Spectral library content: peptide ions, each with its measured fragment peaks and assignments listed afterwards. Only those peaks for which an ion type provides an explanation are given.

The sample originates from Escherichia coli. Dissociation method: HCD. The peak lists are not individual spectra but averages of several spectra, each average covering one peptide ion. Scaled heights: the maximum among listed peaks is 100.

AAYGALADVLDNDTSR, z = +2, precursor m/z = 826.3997
1218.60	19 (y11)
1105.51	37 (y10)
1034.47	25 (y9)
919.45	19 (y8)
820.38	22 (y7)
707.30	14 (y6)
592.27	25 (y5)
363.20	17 (y3)
313.19	12 (internal GALA)
242.15	15 (internal GAL)
175.12	90 (y1)
158.09	23 (y1-NH3)
136.08	100 (immonium Y)
115.09	16 (a2)
Chance of being right: 0.99